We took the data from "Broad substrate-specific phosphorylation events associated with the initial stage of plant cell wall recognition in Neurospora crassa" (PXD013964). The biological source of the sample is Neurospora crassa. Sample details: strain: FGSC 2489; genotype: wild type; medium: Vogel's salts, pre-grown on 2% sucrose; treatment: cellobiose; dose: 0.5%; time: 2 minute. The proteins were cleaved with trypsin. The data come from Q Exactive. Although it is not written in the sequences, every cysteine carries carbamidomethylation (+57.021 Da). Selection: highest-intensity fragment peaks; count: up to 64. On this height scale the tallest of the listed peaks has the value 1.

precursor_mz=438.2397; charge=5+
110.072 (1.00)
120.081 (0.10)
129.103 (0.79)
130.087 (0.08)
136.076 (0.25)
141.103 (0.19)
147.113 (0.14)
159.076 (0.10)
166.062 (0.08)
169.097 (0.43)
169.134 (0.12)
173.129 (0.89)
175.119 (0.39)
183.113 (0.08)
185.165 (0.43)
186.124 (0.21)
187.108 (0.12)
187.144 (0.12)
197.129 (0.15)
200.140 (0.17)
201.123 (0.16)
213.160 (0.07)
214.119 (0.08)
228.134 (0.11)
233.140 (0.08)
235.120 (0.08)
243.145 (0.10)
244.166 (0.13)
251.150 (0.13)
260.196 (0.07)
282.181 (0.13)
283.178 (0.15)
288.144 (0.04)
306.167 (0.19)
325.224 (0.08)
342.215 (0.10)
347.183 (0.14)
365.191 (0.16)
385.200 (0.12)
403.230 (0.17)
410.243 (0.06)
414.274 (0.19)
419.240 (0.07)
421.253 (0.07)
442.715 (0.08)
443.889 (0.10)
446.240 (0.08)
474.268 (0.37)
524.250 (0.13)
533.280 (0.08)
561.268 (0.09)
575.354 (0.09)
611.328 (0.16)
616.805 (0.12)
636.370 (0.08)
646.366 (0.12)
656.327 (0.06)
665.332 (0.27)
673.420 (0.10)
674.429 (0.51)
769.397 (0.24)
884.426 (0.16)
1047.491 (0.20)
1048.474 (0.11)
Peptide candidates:
- VINLHPALPGKYDGTHAIDR, 99%
Modified residues: none
Elemental formula: C98H155N29O28
Monoisotopic mass: 2186.1596 Da
Mass error: +1.1 ppm
Backbone bonds with an ion: 10 of 19
Source protein: Phosphoribosylglycinamide formyltransferase (ad-9, Q7SD96)
Residues: 133-152
Organism: Neurospora crassa
Peak annotations: 110.072 = Imm-H, 136.076 = Imm-Y, 175.119 = y1, 185.165 = a2, 213.160 = b2, 282.181 = PAL internal, 283.178 = PGK internal, 306.167 = y5^2, 365.191 = NLH internal, 385.200 = y7^2, 403.230 = y3, 419.240 = LHPA internal, 421.253 = b8-NH3^2, 442.715 = y8^2, 443.889 = y12^3, 446.240 = PGKY internal, 474.268 = y4, 524.250 = y9^2, 561.268 = PGKYD internal, 611.328 = y5, 616.805 = y11^2, 656.327 = y12-H2O^2, 665.332 = y12^2, 769.397 = y7, 884.426 = y8, 1047.491 = y9